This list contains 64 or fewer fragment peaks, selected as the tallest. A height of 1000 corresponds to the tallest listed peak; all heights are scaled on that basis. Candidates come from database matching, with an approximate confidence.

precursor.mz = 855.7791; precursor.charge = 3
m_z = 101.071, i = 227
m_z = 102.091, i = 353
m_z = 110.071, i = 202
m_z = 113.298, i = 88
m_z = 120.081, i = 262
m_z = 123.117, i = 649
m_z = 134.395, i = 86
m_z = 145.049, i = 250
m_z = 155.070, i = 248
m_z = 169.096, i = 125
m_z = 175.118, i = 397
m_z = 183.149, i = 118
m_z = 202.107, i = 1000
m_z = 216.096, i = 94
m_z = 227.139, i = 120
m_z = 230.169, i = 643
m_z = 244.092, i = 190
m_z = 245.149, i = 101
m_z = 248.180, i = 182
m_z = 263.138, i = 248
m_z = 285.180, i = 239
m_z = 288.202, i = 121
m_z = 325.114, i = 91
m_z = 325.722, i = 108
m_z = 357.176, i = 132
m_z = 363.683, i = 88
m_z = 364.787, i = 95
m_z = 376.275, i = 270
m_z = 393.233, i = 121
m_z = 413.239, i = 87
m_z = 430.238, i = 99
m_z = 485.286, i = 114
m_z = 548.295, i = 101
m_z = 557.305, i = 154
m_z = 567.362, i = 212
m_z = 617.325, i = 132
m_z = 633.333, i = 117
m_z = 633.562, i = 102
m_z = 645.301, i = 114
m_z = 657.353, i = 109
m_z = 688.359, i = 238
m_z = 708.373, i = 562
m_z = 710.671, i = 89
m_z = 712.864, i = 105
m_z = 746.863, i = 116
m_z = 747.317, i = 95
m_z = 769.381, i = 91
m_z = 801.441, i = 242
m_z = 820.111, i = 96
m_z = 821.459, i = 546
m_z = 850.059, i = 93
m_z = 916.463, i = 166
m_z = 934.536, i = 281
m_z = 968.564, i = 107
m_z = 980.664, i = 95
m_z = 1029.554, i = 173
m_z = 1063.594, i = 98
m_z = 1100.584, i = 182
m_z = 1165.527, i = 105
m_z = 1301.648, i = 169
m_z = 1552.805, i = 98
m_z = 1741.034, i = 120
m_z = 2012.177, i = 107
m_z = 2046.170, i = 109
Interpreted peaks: y1 175.118 | y5 617.325 | y6 688.359 | y7 801.441 | y8 916.463 | y9 1029.554 | y10 1100.584 | y13 1301.648 | b1 393.233 | b4 708.373 | b5 821.459 | b6 934.536 | internal GSA 216.096 | internal LQD 357.176 | internal ALDL 413.239 | imm Q 101.071 | whole tag 230.169
ID: [TMT6plex]-YISDILQDSGGSALDLALEEAR
Probability correct: 99%
Next best: -
Formula: C108[13C]4H182N27[15N]O40; Share of listed intensity explained: 36%; Bonds covered: 12 of 21; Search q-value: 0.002; Source protein: VWFA domain-containing protein (NEMVEDRAFT_v1g207953, A7S7E3); Position in protein: 6526-6547; Organism: Nematostella vectensis; Measured neutral mass: 2564.315 Da; Order not shown by the fragments: I2-D4, Q7-S9, G10-S12, L18-A21

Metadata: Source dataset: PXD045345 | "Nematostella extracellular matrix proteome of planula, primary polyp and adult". The sample is from Nematostella vectensis. Conditions of this sample: material: decellularized mesoglea (extracellular matrix). Digested with trypsin. The spectra were recorded on Q Exactive.